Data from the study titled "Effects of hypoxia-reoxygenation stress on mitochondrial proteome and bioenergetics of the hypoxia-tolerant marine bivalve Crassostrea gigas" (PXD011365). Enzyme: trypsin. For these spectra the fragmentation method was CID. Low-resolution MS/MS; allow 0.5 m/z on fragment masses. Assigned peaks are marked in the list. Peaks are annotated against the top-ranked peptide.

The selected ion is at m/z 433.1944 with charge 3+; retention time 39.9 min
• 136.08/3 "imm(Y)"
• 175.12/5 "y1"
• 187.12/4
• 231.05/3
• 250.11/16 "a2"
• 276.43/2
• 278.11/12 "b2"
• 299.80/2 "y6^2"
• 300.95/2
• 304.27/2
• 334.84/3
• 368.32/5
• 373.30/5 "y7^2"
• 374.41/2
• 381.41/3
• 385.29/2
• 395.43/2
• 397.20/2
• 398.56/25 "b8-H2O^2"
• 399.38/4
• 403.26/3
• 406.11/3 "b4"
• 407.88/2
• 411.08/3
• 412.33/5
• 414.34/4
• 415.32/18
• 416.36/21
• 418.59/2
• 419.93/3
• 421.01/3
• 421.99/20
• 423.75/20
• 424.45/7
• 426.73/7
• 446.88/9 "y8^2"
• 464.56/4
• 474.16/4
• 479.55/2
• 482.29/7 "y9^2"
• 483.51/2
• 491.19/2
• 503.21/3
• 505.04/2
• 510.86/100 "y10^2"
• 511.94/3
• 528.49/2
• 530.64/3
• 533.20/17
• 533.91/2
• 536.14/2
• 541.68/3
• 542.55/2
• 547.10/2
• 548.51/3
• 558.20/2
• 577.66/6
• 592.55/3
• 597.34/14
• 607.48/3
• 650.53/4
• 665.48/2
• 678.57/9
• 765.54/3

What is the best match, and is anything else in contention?
NYGAFFGGDHGR [very strong, 99%]

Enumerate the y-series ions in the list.
y1, y6, y7, y8, y9 and y10.

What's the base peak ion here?
Ion y10^2 is the peak at m/z 510.86: the last 10 residues (GAFFGGDHGR), charge 2+.

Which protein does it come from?
Methyltransferase FkbM domain-containing protein (A0A8W8MVG8), residues 170 to 181 (shared; other genes: 2).

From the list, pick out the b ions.
b2 and b4.